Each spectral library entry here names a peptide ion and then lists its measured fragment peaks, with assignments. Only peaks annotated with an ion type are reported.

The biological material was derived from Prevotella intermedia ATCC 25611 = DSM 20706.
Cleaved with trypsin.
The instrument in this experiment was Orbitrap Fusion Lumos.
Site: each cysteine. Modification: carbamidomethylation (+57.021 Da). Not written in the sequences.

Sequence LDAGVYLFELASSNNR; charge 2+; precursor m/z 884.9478
120.080/41 imm(F)
136.075/157 imm(Y)
175.118/94 y1
201.123/52 a2
228.133/132 internal-AGV
229.117/204 b2
244.092/247 internal-DAG
249.159/81 internal-YL-CO
263.138/39 internal-VY
272.134/52 y2-NH3
277.117/57 internal-FE
277.154/99 internal-YL
289.161/47 y2
300.155/75 b3
320.160/81 internal-GVY
339.165/53 b4-H2O
343.161/268 internal-DAGV
357.176/220 b4
386.178/50 y3-NH3
390.202/69 internal-LFE
391.199/56 internal-AGVY
403.204/72 y3
428.250/186 a5
456.245/119 b5
490.236/143 y4
553.265/37 internal-YLFE
560.242/38 y5-NH3
577.268/357 y5
591.314/45 a6
601.298/40 b6-H2O
619.308/79 b6
631.279/53 y6-NH3
648.306/437 y6
744.369/39 y7-NH3
761.390/449 y7
872.421/53 y8-H2O
890.432/505 y8
1019.491/44 y9-H2O
1020.478/48 y9-NH3
1037.500/998 y9
1133.567/39 y10-NH3
1150.584/597 y10
1296.630/70 y11-NH3
1313.648/1000 y11
1412.715/47 y12
1413.717/50 y12 13C
1469.735/79 y13
Confidence in the match: 99%

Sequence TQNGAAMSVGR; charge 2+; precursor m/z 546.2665
84.045/52 imm(Q-NH3)
101.071/39 imm(Q)
104.053/35 imm(M)
158.093/29 y1-NH3
175.120/118 y1
187.108/28 internal-SV
202.120/47 a2
212.105/73 b2-H2O
213.087/48 b2-NH3
215.114/30 y2-NH3
230.115/500 b2
232.142/91 y2
243.111/64 internal-QN
314.147/29 internal-NGAA
326.146/38 b3-H2O
344.159/30 b3
418.244/191 y4
549.286/217 y5
620.324/342 y6
691.361/110 y7
748.383/341 y8
845.401/158 y9-NH3
862.426/1000 y9
973.458/63 y10-NH3
Confidence in the match: 99%

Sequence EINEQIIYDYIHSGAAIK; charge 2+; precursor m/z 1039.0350
110.071/103 imm(H)
136.076/93 imm(Y)
147.113/145 y1
215.139/465 a2
216.098/143 internal-SGA
225.123/260 b2-H2O
226.082/165 internal-NE-H2O
240.098/93 internal-EQ-H2O
242.150/103 internal-QI
243.134/224 b2
244.093/670 internal-NE
258.109/162 internal-EQ
287.135/99 internal-SGAA
339.167/586 b3-H2O
353.157/96 internal-HSGA
354.141/150 internal-NEQ-H2O
357.177/344 b3
371.193/120 internal-EQI
372.152/757 internal-NEQ
392.182/105 internal-IYD
459.293/193 y5
468.210/550 b4-H2O
485.236/377 internal-INEQ
486.221/303 b4
546.326/521 y6
555.246/99 internal-IYDY
596.268/216 b5-H2O
597.255/131 b5-NH3
614.279/396 b5
665.374/104 y7-H2O
683.385/858 y7
709.352/165 b6-H2O
710.340/157 b6-NH3
727.363/266 b6
796.468/228 y8
959.532/388 y9
1074.558/502 y10
1237.623/1000 y11
1332.688/138 y12-H2O
1350.706/960 y12
1463.790/442 y13
1574.823/130 y14-NH3
1591.846/114 y14
Confidence in the match: 99%